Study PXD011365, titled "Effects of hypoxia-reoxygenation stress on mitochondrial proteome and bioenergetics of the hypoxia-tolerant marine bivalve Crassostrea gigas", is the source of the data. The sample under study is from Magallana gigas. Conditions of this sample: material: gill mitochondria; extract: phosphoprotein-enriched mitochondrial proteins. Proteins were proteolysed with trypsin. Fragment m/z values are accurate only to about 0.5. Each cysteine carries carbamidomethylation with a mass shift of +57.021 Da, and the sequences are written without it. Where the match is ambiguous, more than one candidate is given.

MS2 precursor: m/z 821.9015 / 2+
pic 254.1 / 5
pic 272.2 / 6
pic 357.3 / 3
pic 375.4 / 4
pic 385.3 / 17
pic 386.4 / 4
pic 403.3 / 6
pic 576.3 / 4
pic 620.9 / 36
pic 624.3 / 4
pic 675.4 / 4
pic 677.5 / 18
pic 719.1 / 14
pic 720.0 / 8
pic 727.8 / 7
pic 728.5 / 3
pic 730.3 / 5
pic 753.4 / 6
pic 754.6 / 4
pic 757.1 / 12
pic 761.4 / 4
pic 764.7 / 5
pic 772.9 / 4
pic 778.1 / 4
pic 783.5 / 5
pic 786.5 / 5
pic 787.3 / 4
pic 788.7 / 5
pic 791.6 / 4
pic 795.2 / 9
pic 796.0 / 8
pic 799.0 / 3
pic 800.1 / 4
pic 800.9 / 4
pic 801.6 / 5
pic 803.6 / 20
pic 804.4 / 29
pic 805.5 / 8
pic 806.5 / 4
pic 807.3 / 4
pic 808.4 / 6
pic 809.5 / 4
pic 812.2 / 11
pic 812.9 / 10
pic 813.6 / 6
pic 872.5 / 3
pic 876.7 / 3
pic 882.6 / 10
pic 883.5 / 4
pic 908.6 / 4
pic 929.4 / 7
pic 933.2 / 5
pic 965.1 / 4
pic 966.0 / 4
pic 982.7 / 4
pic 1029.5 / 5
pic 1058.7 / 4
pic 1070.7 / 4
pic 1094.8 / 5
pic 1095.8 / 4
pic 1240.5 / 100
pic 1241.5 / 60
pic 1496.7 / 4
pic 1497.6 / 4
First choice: STTLPNFEESQYVK - high
Modified residues: none; Cleavages seen: 7 of 13; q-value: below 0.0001; Precursor neutral mass: 1641.788 Da; Residues the ladder does not order: S1-T3, P5-N6, S10-V13
Peak annotations: y5 at 624.3, y6 at 753.4, y7 at 882.6, y8 at 1029.5, y10 at 1240.5, y10^2 at 620.9, y11^2 at 677.5, b4 at 403.3, b7 at 761.4, b13 at 1496.7, y12-H2O^2 at 719.1, b3-H2O at 272.2, b4-H2O at 385.3, b8-H2O at 872.5, a4 at 375.4, prec-H2O^2 at 812.9, b4-H2O 13C at 386.4, y7 13C at 883.5, y10 13C at 1241.5, b13 13C at 1497.6